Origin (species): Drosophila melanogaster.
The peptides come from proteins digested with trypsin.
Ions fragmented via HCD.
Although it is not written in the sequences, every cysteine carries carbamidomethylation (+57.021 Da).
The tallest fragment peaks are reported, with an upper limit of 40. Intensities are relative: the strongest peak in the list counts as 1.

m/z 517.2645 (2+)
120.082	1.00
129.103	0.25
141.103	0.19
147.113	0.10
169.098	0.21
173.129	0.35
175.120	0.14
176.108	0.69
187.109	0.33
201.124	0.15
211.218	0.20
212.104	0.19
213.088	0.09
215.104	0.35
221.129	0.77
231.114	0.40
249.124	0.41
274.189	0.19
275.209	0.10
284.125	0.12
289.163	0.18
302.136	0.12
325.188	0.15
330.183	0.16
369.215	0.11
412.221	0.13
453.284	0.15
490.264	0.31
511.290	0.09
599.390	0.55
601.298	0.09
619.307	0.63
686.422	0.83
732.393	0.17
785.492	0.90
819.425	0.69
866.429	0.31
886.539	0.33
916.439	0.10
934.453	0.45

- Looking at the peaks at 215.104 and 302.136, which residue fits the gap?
  For a gap of 87.032, the match is serine (S), with residue mass 87.032.

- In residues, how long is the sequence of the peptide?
  It contains 9 residues.

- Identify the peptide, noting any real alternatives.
  VDSLESEVR
Confidence in the match: very high

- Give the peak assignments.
  y1 = 175.120, a2 = 187.109, b2 = 215.104, y2 = 274.189, b3-H2O = 284.125, b3 = 302.136, y4 = 490.264, y5-H2O = 601.298, y5 = 619.307, y6 = 732.393, y7 = 819.425, y8-H2O = 916.439, y8 = 934.453
Probably mixed in: FTVSPNLKK (2+), giving y1 = 147.113, b2 = 249.124, y2 = 275.209, y5 = 599.390, y6 = 686.422, y7 = 785.492, y8 = 886.539